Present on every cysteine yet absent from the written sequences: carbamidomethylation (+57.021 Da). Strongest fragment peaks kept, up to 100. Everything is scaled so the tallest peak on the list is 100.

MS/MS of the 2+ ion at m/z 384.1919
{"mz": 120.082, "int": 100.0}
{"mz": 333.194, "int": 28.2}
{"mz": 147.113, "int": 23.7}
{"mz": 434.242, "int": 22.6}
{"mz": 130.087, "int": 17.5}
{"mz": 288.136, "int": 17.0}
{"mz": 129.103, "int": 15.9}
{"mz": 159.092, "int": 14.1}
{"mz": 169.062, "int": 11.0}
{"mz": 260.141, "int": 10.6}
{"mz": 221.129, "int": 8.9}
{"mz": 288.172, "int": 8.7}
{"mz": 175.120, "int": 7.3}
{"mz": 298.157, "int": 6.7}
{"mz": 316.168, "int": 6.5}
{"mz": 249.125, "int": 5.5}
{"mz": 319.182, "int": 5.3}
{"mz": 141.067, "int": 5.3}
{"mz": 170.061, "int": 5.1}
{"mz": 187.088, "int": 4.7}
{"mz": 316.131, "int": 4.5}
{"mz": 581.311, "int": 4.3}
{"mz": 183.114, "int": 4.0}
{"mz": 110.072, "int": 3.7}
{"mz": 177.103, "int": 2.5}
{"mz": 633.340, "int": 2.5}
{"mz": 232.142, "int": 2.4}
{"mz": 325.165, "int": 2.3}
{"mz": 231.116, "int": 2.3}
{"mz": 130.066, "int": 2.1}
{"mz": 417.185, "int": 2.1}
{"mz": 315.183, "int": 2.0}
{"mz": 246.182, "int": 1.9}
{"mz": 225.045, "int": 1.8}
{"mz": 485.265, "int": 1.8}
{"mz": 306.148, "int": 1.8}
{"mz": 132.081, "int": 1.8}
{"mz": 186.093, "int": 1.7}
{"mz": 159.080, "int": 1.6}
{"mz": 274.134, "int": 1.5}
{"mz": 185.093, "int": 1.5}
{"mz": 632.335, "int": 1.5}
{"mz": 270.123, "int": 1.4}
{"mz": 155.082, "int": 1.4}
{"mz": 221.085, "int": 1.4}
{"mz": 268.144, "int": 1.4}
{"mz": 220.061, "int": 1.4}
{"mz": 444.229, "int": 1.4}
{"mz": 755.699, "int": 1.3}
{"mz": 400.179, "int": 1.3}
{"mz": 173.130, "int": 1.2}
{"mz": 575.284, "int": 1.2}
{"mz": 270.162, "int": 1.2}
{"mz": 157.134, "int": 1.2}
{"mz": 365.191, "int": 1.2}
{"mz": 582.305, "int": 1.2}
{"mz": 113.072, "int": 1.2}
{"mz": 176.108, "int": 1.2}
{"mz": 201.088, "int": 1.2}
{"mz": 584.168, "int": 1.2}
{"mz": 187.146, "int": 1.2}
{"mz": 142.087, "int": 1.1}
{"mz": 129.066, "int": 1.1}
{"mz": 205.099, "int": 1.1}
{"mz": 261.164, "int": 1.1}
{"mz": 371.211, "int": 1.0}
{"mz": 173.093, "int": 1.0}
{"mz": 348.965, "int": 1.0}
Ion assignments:
120.082 → F immonium
129.103 → y1-H2O
130.087 → y1-NH3
147.113 → y1
159.092 → W immonium
169.062 → b2-H2O
177.103 → int. GF-CO
205.099 → int. GF
221.129 → int. FT-CO
249.125 → int. FT
260.141 → int. TW-CO
270.123 → int. TW-H2O
288.136 → int. TW
306.148 → a3
315.183 → y2-H2O
316.131 → b3-H2O
316.168 → y2-NH3
333.194 → y2
417.185 → b4-H2O
434.242 → y3
581.311 → y4
Suggested sequence: EGFTWK [0.90]
Chemical formula: C37H50N8O10
Precursor error: +5.5 ppm
Bonds covered: 4 of 5
From protein: Lethal(2) giant larvae protein homolog 1 (LLGL1, Q15334)
Protein positions: 564-569
Stretches of unproven order: E1-G2

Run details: Origin (species): Homo sapiens. Protein cleavage by trypsin. The peptide ions were fragmented by HCD.